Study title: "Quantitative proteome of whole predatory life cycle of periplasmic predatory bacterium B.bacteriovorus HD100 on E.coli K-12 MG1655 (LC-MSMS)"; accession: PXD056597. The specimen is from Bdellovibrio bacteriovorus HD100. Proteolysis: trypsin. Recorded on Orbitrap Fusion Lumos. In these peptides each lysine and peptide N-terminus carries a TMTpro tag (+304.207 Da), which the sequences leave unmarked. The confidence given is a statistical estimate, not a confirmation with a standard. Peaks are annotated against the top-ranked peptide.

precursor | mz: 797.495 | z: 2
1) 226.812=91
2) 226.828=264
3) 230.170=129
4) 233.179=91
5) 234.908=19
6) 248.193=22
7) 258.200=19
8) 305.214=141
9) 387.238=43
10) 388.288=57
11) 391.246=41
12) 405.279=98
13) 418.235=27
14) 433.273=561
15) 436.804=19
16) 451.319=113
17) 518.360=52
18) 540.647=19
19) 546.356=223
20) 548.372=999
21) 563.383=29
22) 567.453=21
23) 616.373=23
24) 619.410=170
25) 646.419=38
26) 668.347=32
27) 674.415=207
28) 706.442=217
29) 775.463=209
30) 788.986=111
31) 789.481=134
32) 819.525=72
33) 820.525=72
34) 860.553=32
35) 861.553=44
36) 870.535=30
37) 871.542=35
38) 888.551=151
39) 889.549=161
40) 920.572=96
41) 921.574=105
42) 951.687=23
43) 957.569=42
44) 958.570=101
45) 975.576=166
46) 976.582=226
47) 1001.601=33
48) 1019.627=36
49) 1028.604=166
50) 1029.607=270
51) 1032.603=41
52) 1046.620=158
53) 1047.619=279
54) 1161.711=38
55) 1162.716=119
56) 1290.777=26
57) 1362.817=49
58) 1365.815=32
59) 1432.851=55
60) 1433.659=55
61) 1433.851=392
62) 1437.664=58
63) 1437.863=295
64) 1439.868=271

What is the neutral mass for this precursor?
A neutral mass of 1592.975 Da follows from (m/z − 1.00728) × 2.

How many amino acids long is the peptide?
9 amino acid residues.

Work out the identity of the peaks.
305.214 is whole tag, 405.279 is a1, 433.273 is b1, 451.319 is y1, 518.360 is a2, 546.356 is b2, 548.372 is y2, 619.410 is y3, 646.419 is a3, 674.415 is b3, 706.442 is y4, 775.463 is b4, 788.986 is parent-NH3(2+), 789.481 is parent-NH3(2+) isotope, 819.525 is y5, 820.525 is y5 isotope, 860.553 is a5, 870.535 is b5-H2O, 888.551 is b5, 889.549 is b5 isotope, 920.572 is y6, 921.574 is y6 isotope, 957.569 is b6-H2O, 975.576 is b6, 1028.604 is b7-H2O, 1046.620 is b7, 1161.711 is y8

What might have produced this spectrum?
QLQTLSAPK
Est. probability: 99%

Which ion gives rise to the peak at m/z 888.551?
m/z 888.551 is identified as b5, representing the first 5 residues (QLQTL), charge 1+.

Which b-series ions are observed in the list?
b1, b2, b3, b4, b5, b6 and b7.